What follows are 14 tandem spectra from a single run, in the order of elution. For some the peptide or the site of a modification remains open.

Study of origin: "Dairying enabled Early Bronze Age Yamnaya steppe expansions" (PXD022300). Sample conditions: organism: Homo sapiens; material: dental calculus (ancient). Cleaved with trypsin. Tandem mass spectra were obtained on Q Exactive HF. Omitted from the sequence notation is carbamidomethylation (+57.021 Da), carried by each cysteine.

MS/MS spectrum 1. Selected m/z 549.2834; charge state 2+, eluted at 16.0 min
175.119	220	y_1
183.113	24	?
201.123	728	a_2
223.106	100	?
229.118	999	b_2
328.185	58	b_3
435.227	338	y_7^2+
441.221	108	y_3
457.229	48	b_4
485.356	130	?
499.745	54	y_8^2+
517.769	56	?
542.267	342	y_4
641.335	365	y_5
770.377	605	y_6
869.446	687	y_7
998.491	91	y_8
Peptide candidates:
- VEVEVTHER [99%]
Molecular formula: C46H76N14O17 | Backbone bonds with an ion: 7 of 8 | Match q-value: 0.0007 | Residues the ladder does not order: H7-E8

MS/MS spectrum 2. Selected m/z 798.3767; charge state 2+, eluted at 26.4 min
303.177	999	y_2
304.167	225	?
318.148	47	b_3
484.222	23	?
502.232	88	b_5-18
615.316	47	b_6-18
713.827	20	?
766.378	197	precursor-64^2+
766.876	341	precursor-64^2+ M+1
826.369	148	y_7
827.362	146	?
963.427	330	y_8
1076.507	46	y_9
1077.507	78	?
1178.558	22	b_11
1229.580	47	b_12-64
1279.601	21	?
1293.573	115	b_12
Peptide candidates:
- GIM[+15.9949]TTIHSYTGDQR [90%]
Molecular formula: C66H106N20O24S | Backbone bonds with an ion: 6 of 13 | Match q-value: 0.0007 | Residues the ladder does not order: G1-M3, S8-G11, Q13-R14

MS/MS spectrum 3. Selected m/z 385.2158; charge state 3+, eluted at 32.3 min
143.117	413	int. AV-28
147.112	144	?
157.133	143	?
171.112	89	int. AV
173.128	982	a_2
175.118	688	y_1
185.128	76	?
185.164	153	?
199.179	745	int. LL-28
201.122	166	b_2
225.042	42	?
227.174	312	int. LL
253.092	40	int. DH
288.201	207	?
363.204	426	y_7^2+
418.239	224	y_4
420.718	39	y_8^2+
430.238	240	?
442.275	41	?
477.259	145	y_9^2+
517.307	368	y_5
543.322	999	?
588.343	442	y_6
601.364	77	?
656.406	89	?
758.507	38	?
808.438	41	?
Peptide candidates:
- SLLDHAVTAAR [99%]
Molecular formula: C49H84N16O16 | Backbone bonds with an ion: 7 of 10 | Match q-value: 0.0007 | Residues the ladder does not order: S1-L2, T8-A10

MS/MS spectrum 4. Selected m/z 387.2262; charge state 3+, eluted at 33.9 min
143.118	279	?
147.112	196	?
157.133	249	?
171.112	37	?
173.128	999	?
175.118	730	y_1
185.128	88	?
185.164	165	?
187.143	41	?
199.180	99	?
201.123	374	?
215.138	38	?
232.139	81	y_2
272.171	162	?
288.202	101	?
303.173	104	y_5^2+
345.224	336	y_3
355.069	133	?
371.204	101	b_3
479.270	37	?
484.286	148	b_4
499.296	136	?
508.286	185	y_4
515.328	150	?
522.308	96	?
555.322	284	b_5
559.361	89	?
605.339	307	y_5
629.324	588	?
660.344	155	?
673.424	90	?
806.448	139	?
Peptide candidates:
- VRDLAPYIGR [99%]
Molecular formula: C52H86N16O14 | Backbone bonds with an ion: 7 of 9 | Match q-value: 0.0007 | Residues the ladder does not order: V1-D3

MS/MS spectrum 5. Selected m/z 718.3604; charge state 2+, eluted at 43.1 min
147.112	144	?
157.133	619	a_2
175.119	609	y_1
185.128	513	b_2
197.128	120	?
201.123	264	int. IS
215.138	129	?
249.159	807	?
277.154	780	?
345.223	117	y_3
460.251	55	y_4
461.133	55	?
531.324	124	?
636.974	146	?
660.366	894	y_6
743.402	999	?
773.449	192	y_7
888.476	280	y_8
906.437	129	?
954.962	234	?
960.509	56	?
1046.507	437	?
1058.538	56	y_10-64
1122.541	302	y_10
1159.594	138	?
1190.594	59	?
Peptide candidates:
- ALESM[+15.9949]DISLDAVR [99%]
Molecular formula: C59H102N16O23S | Backbone bonds with an ion: 8 of 12 | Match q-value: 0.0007 | Residues the ladder does not order: A1-L2, S4-M5, S8-L9, A11-V12

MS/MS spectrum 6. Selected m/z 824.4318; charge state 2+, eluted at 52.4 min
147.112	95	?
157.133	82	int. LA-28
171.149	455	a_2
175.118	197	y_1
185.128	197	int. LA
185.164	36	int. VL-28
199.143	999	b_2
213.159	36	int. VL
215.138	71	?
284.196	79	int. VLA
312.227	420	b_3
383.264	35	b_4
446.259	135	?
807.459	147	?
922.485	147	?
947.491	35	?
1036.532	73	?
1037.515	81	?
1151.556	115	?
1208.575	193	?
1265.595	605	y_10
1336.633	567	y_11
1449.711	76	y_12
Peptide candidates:
- VVLAMPETM[+15.9949]SLERR [75%]
- VVLAM[+15.9949]PETMSLERR [15%]
The peaks do not settle the modification site.

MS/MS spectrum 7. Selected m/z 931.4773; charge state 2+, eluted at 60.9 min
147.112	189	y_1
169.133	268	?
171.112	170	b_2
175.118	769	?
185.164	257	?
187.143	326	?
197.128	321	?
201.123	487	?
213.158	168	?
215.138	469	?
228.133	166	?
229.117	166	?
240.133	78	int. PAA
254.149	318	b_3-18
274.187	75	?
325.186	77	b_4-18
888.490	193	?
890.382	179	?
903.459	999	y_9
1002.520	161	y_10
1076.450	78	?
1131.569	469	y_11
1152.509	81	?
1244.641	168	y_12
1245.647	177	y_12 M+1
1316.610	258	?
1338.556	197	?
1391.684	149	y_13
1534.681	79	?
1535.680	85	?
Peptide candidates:
- GLTAGAM[+15.9949]IEVPAASLMADK [90%]
Molecular formula: C79H136N20O27S2 | Backbone bonds with an ion: 7 of 18 | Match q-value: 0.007 | Residues the ladder does not order: G1-L2, T3-A6, P11-D18

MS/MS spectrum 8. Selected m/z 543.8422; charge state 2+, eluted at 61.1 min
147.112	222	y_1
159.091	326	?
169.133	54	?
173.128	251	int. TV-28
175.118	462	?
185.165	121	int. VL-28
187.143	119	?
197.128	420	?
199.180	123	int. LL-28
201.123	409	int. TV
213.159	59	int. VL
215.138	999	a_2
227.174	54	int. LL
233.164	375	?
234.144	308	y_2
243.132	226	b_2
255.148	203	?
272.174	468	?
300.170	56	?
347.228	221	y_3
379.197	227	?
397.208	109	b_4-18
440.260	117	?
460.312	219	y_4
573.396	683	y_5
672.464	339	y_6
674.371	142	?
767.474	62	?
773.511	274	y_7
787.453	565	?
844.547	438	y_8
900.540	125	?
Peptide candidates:
- ELATVLLLSK [99%]
Molecular formula: C50H91N11O15 | Backbone bonds with an ion: 8 of 9 | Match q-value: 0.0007 | Residues the ladder does not order: E1-L2

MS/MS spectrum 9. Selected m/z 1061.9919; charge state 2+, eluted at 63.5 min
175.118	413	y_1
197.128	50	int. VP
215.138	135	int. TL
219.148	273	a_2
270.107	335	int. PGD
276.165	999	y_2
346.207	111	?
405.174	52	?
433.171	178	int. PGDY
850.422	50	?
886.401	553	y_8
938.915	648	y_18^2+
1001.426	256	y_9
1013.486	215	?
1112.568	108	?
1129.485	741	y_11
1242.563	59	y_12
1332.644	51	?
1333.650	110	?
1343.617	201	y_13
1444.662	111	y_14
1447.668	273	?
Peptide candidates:
- FVPGDYTTLGADGFGFSDTR [90%]
Molecular formula: C96H135N23O32 | Backbone bonds with an ion: 9 of 19 | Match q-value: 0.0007 | Residues the ladder does not order: F1-V2, P3-Y6, G10-A11, G13-D18

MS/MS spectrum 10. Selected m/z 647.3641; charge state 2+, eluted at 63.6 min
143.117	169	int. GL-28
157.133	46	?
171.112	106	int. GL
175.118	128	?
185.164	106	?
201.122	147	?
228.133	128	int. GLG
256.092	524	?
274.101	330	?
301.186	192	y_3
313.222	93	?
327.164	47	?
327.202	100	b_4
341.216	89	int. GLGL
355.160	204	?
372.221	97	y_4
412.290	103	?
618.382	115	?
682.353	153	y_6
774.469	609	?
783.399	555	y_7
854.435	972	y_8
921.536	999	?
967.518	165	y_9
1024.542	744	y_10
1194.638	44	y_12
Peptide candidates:
- VGLGLATYFAGPK [99%]
Molecular formula: C62H96N14O16 | Backbone bonds with an ion: 8 of 12 | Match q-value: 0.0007 | Residues the ladder does not order: G2-L3, Y8-F9, G11-K13

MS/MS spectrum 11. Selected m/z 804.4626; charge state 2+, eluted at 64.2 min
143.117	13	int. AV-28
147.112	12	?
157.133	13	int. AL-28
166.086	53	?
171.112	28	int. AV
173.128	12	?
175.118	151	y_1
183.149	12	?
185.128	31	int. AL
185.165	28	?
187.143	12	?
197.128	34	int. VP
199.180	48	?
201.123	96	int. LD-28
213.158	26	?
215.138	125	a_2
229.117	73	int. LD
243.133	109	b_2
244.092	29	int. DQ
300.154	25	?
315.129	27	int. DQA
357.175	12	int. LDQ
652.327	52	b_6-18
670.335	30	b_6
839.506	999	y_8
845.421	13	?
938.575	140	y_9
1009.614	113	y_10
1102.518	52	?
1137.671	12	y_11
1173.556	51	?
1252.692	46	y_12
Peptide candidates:
- ELLDQAVPGVVQALR [99%]
Molecular formula: C71H122N20O22 | Backbone bonds with an ion: 7 of 14 | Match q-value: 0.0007 | Residues the ladder does not order: E1-L2, P8-L14

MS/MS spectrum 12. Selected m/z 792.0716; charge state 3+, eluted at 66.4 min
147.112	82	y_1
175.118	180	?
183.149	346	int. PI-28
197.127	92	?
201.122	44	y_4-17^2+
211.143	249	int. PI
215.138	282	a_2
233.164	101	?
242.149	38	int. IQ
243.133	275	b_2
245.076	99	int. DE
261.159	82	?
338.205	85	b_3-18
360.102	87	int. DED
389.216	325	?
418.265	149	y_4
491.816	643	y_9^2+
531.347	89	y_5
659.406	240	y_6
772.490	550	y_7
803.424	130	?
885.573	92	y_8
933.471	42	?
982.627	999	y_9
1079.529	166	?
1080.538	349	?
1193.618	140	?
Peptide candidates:
- ELLADQEYDEDAPIIQISALK [90%]
Molecular formula: C105H168N24O38 | Backbone bonds with an ion: 8 of 20 | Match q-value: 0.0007 | Residues the ladder does not order: E1-L2, L3-A12, S18-L20

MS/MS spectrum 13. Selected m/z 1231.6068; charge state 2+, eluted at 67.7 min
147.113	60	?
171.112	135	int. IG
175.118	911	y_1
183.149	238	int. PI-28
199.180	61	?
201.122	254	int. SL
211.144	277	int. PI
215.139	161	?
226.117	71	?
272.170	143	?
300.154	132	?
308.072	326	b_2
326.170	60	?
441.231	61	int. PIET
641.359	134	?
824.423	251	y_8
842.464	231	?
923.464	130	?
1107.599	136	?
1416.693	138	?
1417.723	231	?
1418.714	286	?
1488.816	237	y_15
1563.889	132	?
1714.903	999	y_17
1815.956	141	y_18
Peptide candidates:
- M[+15.9949]CPIETPEGPNIGLIGSLASYAR [90%]
Molecular formula: C106H172N28O35S2 | Backbone bonds with an ion: 6 of 22 | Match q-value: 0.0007 | Residues the ladder does not order: M1-C2, P3-E5, P7-E8, G9-I15, G16-A22

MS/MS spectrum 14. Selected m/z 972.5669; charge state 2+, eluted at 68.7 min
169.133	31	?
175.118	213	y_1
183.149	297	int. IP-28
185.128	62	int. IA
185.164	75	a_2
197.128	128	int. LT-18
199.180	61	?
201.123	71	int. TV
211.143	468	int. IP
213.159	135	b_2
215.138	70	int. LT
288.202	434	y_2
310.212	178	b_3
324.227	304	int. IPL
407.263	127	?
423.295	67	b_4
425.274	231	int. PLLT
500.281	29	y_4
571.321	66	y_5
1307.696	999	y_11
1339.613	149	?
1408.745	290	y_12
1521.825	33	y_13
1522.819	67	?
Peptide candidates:
- VIPLLTPYYTVIAPDLR [99%]
Molecular formula: C94H150N20O24 | Backbone bonds with an ion: 9 of 16 | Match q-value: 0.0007 | Residues the ladder does not order: V1-I2, P7-I12, P14-D15